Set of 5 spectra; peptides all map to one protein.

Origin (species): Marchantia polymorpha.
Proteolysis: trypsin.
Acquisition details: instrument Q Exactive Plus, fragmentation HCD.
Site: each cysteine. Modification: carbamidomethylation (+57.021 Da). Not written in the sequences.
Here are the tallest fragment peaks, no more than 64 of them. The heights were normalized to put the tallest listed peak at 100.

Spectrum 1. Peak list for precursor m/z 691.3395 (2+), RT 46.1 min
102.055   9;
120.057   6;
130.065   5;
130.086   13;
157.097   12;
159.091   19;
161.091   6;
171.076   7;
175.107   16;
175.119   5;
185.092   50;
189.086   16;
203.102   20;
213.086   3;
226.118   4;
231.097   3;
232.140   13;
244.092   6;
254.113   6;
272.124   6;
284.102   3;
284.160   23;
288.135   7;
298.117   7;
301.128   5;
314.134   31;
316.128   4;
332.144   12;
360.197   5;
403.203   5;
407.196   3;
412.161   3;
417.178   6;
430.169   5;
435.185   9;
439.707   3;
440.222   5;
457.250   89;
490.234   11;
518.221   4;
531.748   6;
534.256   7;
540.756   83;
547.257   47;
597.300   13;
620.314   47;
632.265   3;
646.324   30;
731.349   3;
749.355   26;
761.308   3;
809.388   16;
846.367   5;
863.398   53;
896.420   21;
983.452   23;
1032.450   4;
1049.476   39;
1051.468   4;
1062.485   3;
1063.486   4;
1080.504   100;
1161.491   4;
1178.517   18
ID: TSLPSSYVGSGGGGR
Probability: 99%
Peak annotations:
102.055   9 [?];
120.057   6 [?];
130.065   5 [?];
130.086   13 [?];
157.097   12 [int(VG)];
159.091   19 [?];
161.091   6 [a2];
171.076   7 [b2-H2O];
175.107   16 [?];
175.119   5 [y1];
185.092   50 [int(PS)];
189.086   16 [b2];
203.102   20 [?];
213.086   3 [?];
226.118   4 [?];
231.097   3 [?];
232.140   13 [y2];
244.092   6 [?];
254.113   6 [int(PSS-H2O)];
272.124   6 [int(PSS)];
284.102   3 [?];
284.160   23 [b3-H2O];
288.135   7 [?];
298.117   7 [?];
301.128   5 [?];
314.134   31 [?];
316.128   4 [?];
332.144   12 [?];
360.197   5 [?];
403.203   5 [y5];
407.196   3 [?];
412.161   3 [?];
417.178   6 [?];
430.169   5 [?];
435.185   9 [int(PSSY)];
439.707   3 [y10-H2O 2+];
440.222   5 [?];
457.250   89 [?];
490.234   11 [y6];
518.221   4 [?];
531.748   6 [y12-H2O 2+];
534.256   7 [int(PSSYV)];
540.756   83 [y12 2+];
547.257   47 [y7];
597.300   13 [y13 2+];
620.314   47 [?];
632.265   3 [?];
646.324   30 [y8];
731.349   3 [?];
749.355   26 [?];
761.308   3 [?];
809.388   16 [y9];
846.367   5 [?];
863.398   53 [?];
896.420   21 [y10];
983.452   23 [y11];
1032.450   4 [?];
1049.476   39 [?];
1051.468   4 [?];
1062.485   3 [y12-H2O];
1063.486   4 [y12-NH3];
1080.504   100 [y12];
1161.491   4 [?];
1178.517   18 [?]
Looks chimeric with: TTEWNEYPQGR [z=2] - b2 203.102, b3 332.144, y3 360.197, y4 457.250, b4 518.221, y5 620.314, b5 632.265, y6 749.355, b6 761.308, y7 863.398, y8 1049.476, y9 1178.517

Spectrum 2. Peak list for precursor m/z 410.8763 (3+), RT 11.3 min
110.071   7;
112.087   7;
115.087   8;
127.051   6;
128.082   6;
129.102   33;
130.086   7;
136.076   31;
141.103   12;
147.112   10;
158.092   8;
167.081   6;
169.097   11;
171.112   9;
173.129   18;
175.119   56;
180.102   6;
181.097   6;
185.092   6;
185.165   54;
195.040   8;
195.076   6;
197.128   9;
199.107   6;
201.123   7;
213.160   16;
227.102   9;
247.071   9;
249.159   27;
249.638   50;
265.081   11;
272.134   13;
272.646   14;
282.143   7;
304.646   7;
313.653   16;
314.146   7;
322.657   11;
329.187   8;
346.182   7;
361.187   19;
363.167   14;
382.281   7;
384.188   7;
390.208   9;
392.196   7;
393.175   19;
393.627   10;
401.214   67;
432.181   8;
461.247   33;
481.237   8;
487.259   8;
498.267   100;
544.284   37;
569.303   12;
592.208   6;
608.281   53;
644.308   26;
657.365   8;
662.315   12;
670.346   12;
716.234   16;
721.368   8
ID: KSM(ox)PTTAPPER
Probability: 99%
Peak annotations:
110.071   7 [?];
112.087   7 [imm(R-NH3)];
115.087   8 [?];
127.051   6 [?];
128.082   6 [?];
129.102   33 [?];
130.086   7 [?];
136.076   31 [?];
141.103   12 [?];
147.112   10 [?];
158.092   8 [y1-NH3];
167.081   6 [?];
169.097   11 [?];
171.112   9 [?];
173.129   18 [?];
175.119   56 [y1];
180.102   6 [?];
181.097   6 [?];
185.092   6 [?];
185.165   54 [?];
195.040   8 [?];
195.076   6 [?];
197.128   9 [?];
199.107   6 [b2-NH3];
201.123   7 [?];
213.160   16 [?];
227.102   9 [?];
247.071   9 [?];
249.159   27 [?];
249.638   50 [y4 2+];
265.081   11 [?];
272.134   13 [b5-H2O 2+];
272.646   14 [?];
282.143   7 [?];
304.646   7 [?];
313.653   16 [?];
314.146   7 [?];
322.657   11 [b6-H2O 2+];
329.187   8 [?];
346.182   7 [?];
361.187   19 [?];
363.167   14 [b3];
382.281   7 [?];
384.188   7 [y3-NH3];
390.208   9 [?];
392.196   7 [?];
393.175   19 [?];
393.627   10 [?];
401.214   67 [y3];
432.181   8 [?];
461.247   33 [?];
481.237   8 [y4-NH3];
487.259   8 [?];
498.267   100 [y4];
544.284   37 [?];
569.303   12 [y5];
592.208   6 [?];
608.281   53 [?];
644.308   26 [b6-H2O];
657.365   8 [?];
662.315   12 [b6];
670.346   12 [y6];
716.234   16 [?];
721.368   8 [?]

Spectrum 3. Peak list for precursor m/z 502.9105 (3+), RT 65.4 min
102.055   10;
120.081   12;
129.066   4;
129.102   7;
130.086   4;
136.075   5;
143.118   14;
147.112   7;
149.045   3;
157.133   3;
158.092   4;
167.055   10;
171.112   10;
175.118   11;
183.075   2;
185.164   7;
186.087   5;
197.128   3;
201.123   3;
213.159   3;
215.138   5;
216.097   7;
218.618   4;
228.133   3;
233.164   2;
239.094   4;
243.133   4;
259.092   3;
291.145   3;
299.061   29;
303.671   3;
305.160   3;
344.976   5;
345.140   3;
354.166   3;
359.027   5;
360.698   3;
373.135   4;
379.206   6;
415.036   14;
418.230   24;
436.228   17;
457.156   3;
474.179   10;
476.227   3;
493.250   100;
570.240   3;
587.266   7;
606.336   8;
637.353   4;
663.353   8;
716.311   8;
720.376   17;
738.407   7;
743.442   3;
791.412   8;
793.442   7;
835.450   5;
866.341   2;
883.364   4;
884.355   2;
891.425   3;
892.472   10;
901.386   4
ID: TNEEIEAGGLGGGFR
Probability: 99%
Peak annotations:
102.055   10 [imm(E)];
120.081   12 [imm(F)];
129.066   4 [int(AG)];
129.102   7 [?];
130.086   4 [?];
136.075   5 [?];
143.118   14 [int(GL-CO)];
147.112   7 [?];
149.045   3 [?];
157.133   3 [?];
158.092   4 [y1-NH3];
167.055   10 [?];
171.112   10 [int(GL)];
175.118   11 [y1];
183.075   2 [?];
185.164   7 [?];
186.087   5 [int(AGG)];
197.128   3 [?];
201.123   3 [?];
213.159   3 [?];
215.138   5 [int(EI-CO)];
216.097   7 [b2];
218.618   4 [y4 2+];
228.133   3 [int(GGL)];
233.164   2 [?];
239.094   4 [?];
243.133   4 [int(EI)];
259.092   3 [int(EE)];
291.145   3 [?];
299.061   29 [?];
303.671   3 [y6 2+];
305.160   3 [y2-NH3];
344.976   5 [?];
345.140   3 [b3];
354.166   3 [?];
359.027   5 [?];
360.698   3 [?];
373.135   4 [int(NEE)];
379.206   6 [y3];
415.036   14 [?];
418.230   24 [?];
436.228   17 [y4];
457.156   3 [b4-NH3];
474.179   10 [b4];
476.227   3 [y5-NH3];
493.250   100 [y5];
570.240   3 [b5-NH3];
587.266   7 [b5];
606.336   8 [y6];
637.353   4 [?];
663.353   8 [y7];
716.311   8 [b6];
720.376   17 [y8];
738.407   7 [?];
743.442   3 [?];
791.412   8 [y9];
793.442   7 [?];
835.450   5 [?];
866.341   2 [?];
883.364   4 [?];
884.355   2 [b9-NH3];
891.425   3 [?];
892.472   10 [?];
901.386   4 [b9]

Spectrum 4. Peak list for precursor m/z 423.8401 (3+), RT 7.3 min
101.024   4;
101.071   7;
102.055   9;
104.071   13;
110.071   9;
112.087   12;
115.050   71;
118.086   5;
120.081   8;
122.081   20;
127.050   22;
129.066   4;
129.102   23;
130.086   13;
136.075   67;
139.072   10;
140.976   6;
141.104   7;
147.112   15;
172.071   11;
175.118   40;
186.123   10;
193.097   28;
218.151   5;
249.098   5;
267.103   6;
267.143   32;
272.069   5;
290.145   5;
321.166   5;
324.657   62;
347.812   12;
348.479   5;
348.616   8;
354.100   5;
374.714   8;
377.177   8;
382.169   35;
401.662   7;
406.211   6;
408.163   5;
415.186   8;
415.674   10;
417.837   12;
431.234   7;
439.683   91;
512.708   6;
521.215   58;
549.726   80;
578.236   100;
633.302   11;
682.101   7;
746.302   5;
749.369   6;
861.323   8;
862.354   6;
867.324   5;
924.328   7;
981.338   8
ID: GGGGYDDDRSDR
Probability: 99%
Peak annotations:
101.024   4 [?];
101.071   7 [?];
102.055   9 [?];
104.071   13 [?];
110.071   9 [?];
112.087   12 [imm(R-NH3)];
115.050   71 [b2];
118.086   5 [?];
120.081   8 [?];
122.081   20 [?];
127.050   22 [?];
129.066   4 [?];
129.102   23 [?];
130.086   13 [?];
136.075   67 [imm(Y)];
139.072   10 [?];
140.976   6 [?];
141.104   7 [?];
147.112   15 [?];
172.071   11 [b3];
175.118   40 [y1];
186.123   10 [?];
193.097   28 [?];
218.151   5 [?];
249.098   5 [?];
267.103   6 [?];
267.143   32 [y4 2+];
272.069   5 [?];
290.145   5 [y2];
321.166   5 [?];
324.657   62 [y5 2+];
347.812   12 [?];
348.479   5 [?];
348.616   8 [?];
354.100   5 [?];
374.714   8 [?];
377.177   8 [y3];
382.169   35 [y6 2+];
401.662   7 [?];
406.211   6 [?];
408.163   5 [?];
415.186   8 [?];
415.674   10 [?];
417.837   12 [precursor-H2O 3+];
431.234   7 [?];
439.683   91 [y7 2+];
512.708   6 [?];
521.215   58 [y8 2+];
549.726   80 [y9 2+];
578.236   100 [y10 2+];
633.302   11 [?];
682.101   7 [?];
746.302   5 [y6-NH3];
749.369   6 [?];
861.323   8 [?];
862.354   6 [?];
867.324   5 [?];
924.328   7 [?];
981.338   8 [?]

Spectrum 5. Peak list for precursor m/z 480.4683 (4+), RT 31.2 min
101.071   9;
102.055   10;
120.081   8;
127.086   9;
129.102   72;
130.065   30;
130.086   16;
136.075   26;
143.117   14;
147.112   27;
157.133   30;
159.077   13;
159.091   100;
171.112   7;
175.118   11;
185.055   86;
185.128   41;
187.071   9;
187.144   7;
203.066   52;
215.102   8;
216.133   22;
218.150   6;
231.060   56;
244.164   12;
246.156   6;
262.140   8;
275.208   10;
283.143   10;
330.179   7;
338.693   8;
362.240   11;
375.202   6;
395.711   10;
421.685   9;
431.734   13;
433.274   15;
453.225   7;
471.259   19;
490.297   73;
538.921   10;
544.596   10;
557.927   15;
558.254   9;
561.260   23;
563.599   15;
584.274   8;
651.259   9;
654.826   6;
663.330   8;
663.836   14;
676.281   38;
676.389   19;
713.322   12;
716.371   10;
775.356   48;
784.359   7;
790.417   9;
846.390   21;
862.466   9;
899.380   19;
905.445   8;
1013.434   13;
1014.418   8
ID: DDGPSRADEADNWGASKK
Probability: 99%
Peak annotations:
101.071   9 [?];
102.055   10 [imm(E)];
120.081   8 [?];
127.086   9 [?];
129.102   72 [y1-H2O];
130.065   30 [?];
130.086   16 [y1-NH3];
136.075   26 [?];
143.117   14 [?];
147.112   27 [y1];
157.133   30 [?];
159.077   13 [?];
159.091   100 [imm(W)];
171.112   7 [?];
175.118   11 [?];
185.055   86 [?];
185.128   41 [?];
187.071   9 [?];
187.144   7 [?];
203.066   52 [a2];
215.102   8 [?];
216.133   22 [?];
218.150   6 [?];
231.060   56 [b2];
244.164   12 [?];
246.156   6 [?];
262.140   8 [?];
275.208   10 [y2];
283.143   10 [?];
330.179   7 [y6-NH3 2+];
338.693   8 [y6 2+];
362.240   11 [y3];
375.202   6 [?];
395.711   10 [y7 2+];
421.685   9 [?];
431.734   13 [?];
433.274   15 [y4];
453.225   7 [y8 2+];
471.259   19 [?];
490.297   73 [y5];
538.921   10 [?];
544.596   10 [y15 3+];
557.927   15 [?];
558.254   9 [?];
561.260   23 [?];
563.599   15 [y16 3+];
584.274   8 [?];
651.259   9 [?];
654.826   6 [?];
663.330   8 [?];
663.836   14 [?];
676.281   38 [?];
676.389   19 [?];
713.322   12 [?];
716.371   10 [?];
775.356   48 [?];
784.359   7 [?];
790.417   9 [y7];
846.390   21 [?];
862.466   9 [?];
899.380   19 [?];
905.445   8 [y8];
1013.434   13 [?];
1014.418   8 [b10]

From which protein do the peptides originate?
Uncharacterized protein (AXG93_517s1380, A0A176VJN6).

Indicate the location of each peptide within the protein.
TNEEIEAGGLGGGFR (94-108), DDGPSRADEADNWGASKK (160-177), TSLPSSYVGSGGGGR (178-192), GGGGYDDDRSDR (193-204), KSMPTTAPPER (278-288).

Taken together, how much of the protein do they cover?
They cover 71 of 508 residues (14%).